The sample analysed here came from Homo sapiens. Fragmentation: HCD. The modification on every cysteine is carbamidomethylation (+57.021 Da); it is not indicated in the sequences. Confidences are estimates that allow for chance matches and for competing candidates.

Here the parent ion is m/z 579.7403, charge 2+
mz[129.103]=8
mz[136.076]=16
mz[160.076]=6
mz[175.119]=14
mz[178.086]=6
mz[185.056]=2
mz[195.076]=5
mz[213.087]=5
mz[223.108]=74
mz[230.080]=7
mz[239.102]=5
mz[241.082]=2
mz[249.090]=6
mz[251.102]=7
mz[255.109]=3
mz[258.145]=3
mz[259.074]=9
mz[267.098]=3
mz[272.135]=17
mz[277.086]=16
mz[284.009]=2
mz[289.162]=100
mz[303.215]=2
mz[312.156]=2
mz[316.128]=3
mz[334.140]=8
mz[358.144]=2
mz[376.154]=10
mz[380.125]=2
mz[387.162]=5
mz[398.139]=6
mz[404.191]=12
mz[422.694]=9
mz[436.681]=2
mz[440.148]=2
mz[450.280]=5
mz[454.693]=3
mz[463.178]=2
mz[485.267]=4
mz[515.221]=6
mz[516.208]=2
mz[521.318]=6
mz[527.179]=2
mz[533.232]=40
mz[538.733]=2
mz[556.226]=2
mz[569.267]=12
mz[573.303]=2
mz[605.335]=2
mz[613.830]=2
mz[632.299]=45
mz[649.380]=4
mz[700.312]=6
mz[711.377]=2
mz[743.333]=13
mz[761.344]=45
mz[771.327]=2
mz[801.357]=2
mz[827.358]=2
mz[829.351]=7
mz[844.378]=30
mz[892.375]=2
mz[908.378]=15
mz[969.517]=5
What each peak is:
imm(Y) 136.076
y1+ 175.119
a2+ 223.108
int. M(+15.99)E-CO 249.090
b2+ 251.102
int. M(+15.99)E-H2O 259.074
y2-NH3+ 272.135
int. M(+15.99)E 277.086
y2+ 289.162
b3-CH4SO+ 334.140
int. M(+15.99)EV-H2O 358.144
int. M(+15.99)EV 376.154
b3-H2O+ 380.125
y3-NH3+ 387.162
b3+ 398.139
y3+ 404.191
y7-CH4SO++ 422.694
int. YM(+15.99)E 440.148
y7++ 454.693
y4-H2O+ 515.221
y4-NH3+ 516.208
b4+ 527.179
y4+ 533.232
y5+ 632.299
y6-H2O+ 743.333
y6+ 761.344
y7-CH4SO+ 844.378
y7+ 908.378
Shortlist:
* SYM(+15.99)EVEDNR (confidence 99%)
Monoisotopic mass: 1157.4659 Da
Error: +0.1 ppm
Matched intensity: 79%
Bond coverage: 7 of 8
Protein match: Aquaporin-4 (AQP4, P55087)
Neutral mass: 1157.466 Da
Order not shown by the fragments: S1-Y2